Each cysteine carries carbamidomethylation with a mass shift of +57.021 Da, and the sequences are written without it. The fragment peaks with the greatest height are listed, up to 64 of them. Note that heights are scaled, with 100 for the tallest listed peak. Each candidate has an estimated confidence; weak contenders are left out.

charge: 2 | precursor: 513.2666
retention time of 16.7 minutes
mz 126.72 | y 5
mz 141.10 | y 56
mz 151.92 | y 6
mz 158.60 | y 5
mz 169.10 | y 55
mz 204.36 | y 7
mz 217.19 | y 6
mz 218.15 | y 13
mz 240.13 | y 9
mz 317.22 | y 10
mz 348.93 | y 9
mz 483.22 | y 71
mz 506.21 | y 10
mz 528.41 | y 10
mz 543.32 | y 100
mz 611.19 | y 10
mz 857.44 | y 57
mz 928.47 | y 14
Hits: {"PAAQDPEVAK": "confident"}
Modified residues: none
Chemical formula: C44H72N12O16
Mass error: -0.3 ppm
Intensity explained: 85%
Bond coverage: 6 of 9
Stretches of unproven order: Q4-D5, P6-E7, A9-K10
Annotation:
mz 126.72 | y 5 | ann none
mz 141.10 | y 56 | ann a2
mz 151.92 | y 6 | ann none
mz 158.60 | y 5 | ann none
mz 169.10 | y 55 | ann b2
mz 204.36 | y 7 | ann none
mz 217.19 | y 6 | ann none
mz 218.15 | y 13 | ann y2
mz 240.13 | y 9 | ann b3
mz 317.22 | y 10 | ann y3
mz 348.93 | y 9 | ann none
mz 483.22 | y 71 | ann b5
mz 506.21 | y 10 | ann none
mz 528.41 | y 10 | ann none
mz 543.32 | y 100 | ann y5
mz 611.19 | y 10 | ann none
mz 857.44 | y 57 | ann y8
mz 928.47 | y 14 | ann y9

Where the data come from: Sample species: Homo sapiens. Fragmentation type: HCD.